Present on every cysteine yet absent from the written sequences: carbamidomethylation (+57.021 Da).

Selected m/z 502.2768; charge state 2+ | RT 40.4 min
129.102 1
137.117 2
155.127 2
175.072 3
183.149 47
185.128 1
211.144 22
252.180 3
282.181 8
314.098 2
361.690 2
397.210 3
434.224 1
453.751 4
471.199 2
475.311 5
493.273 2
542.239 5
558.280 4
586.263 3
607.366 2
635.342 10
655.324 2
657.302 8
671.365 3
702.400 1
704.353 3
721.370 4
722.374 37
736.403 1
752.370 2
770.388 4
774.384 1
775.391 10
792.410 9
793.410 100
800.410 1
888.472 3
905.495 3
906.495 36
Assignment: PIQK[Label:13C(6)15N(2)]SCPR[Label:13C(6)15N(4)] [45%] / IPQK[Label:13C(6)15N(2)]SCPR[Label:13C(6)15N(4)] [25%]
Fragment annotation, assuming the first: a2 = 183.149, y1 = 185.128, b2 = 211.144, y2 = 282.181, b6(2+) = 361.690, y6(2+) = 397.210, y7(2+) = 453.751, b4 = 475.311, parent-18(2+) = 493.273, b6 = 722.374, y6 = 793.410, y7 = 906.495

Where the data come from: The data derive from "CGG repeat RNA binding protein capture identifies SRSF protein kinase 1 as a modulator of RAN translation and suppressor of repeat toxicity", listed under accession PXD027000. Species: Homo sapiens. Sample details: strain: HEK293T; material: cells; extract: FLAG pull-down of PP7-tagged RNA. Proteins were subjected to digestion with trypsin. How were the spectra acquired? On Orbitrap Fusion, using HCD.